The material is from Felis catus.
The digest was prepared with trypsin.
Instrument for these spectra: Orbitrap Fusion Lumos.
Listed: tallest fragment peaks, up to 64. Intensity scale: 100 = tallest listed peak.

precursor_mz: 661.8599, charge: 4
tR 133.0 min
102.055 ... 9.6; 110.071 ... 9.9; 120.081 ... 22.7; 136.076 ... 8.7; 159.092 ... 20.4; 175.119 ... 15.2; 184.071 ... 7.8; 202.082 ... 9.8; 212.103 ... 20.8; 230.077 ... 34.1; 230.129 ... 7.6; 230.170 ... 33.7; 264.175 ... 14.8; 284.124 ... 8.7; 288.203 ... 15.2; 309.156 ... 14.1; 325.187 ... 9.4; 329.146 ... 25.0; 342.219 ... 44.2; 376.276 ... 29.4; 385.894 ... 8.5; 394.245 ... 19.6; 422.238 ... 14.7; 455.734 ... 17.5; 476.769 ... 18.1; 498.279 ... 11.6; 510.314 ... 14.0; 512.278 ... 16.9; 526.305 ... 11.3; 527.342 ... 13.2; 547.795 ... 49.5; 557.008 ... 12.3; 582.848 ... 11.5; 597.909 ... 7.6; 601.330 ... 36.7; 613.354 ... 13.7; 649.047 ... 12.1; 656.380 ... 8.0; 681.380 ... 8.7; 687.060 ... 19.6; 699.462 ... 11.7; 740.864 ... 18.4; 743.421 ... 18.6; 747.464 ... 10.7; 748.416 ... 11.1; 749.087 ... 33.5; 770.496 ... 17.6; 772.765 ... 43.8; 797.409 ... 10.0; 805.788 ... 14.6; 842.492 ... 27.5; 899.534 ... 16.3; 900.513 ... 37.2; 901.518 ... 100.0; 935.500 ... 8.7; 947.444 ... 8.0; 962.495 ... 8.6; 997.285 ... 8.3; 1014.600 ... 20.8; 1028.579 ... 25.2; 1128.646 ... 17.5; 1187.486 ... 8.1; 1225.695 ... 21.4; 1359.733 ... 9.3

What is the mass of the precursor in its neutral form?
That works out to 2643.410 Da: (m/z − 1.00728) × 4.

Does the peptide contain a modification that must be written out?
Yes. To be listed: a TMT 6/10/11-plex tag on K9.

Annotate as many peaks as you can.
175.119	y1
527.342	y4
264.175	y4²⁺
342.219	y6²⁺
476.769	y9²⁺
526.305	y10²⁺
582.848	y11²⁺
656.380	y12²⁺
557.008	y13³⁺
899.534	y14²⁺
649.047	y15³⁺
687.060	y16³⁺
749.087	y17³⁺
772.765	y18³⁺
805.788	y19³⁺
230.077	b2
329.146	b3
510.314	y4-NH3
935.500	y9-NH3
202.082	a2
747.464	int. EK[TMT6plex]FL
748.416	int. NFEK[TMT6plex]
102.055	imm(E)
120.081	imm(F)
159.092	imm(W)
230.170	intact tag

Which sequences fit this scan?
NDVAWNFEK[TMT6plex]FLVGPDGVPVRR (99%)

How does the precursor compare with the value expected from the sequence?
Against the calculated m/z of 661.8604, the error is -0.7 ppm.